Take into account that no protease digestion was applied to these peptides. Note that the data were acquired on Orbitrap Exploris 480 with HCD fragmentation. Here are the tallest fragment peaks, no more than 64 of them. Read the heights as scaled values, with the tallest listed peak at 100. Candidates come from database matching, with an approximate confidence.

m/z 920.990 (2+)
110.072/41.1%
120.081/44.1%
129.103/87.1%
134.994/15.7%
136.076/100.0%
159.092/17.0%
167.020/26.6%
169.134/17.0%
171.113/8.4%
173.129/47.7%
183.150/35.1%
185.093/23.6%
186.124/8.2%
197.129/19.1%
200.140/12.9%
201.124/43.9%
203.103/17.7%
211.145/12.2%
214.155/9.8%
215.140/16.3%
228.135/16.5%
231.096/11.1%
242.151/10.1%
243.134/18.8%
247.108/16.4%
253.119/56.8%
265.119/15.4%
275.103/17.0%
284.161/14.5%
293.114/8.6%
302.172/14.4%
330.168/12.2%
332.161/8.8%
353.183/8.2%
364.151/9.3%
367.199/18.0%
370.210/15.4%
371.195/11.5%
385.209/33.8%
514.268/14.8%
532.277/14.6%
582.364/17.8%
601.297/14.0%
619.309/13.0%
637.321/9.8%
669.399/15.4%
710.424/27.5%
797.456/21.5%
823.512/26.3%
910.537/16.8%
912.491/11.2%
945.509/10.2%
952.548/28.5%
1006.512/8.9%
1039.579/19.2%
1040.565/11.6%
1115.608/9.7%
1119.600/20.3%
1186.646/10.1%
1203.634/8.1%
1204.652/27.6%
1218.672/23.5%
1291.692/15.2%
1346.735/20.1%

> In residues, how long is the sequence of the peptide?
17 amino acid residues.

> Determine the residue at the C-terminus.
Alanine (A).

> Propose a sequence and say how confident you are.
SLTTFSPSGKLVQIEYA
Certainty: 99%

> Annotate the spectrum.
253.119 -> y2, 1204.652 -> y11, 1291.692 -> y12, 201.124 -> b2, 302.172 -> b3, 637.321 -> b6, 1119.600 -> b11, 1218.672 -> b12, 1346.735 -> b13, 364.151 -> y3-H2O, 1186.646 -> y11-H2O, 284.161 -> b3-H2O, 385.209 -> b4-H2O, 532.277 -> b5-H2O, 619.309 -> b6-H2O, 173.129 -> a2, 185.093 -> int(SP), 186.124 -> int(GK), 197.129 -> int(LT-H2O), 200.140 -> int(VQ-CO), 203.103 -> int(TT), 214.155 -> int(QI-CO), 215.140 -> int(LT), 228.135 -> int(VQ), 242.151 -> int(QI), 243.134 -> int(IE), 265.119 -> int(EY-CO), 275.103 -> int(EY-H2O), 293.114 -> int(EY), 332.161 -> int(FSP), 353.183 -> int(QIE-H2O), 370.210 -> int(PSGK), 371.195 -> int(QIE), 582.364 -> int(PSGKLV), 120.081 -> Imm-F, 136.076 -> Imm-Y

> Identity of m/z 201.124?
m/z 201.124 is identified as b2, representing the first 2 residues (SL), charge 1+.

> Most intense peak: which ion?
The ion Imm-Y accounts for m/z 136.076: the immonium ion of tyrosine.

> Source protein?
Proteasome subunit alpha type-2 (PSMA2, P25787, Homo sapiens), residues 9 to 25.

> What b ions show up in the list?
b2, b3, b6, b11, b12 and b13.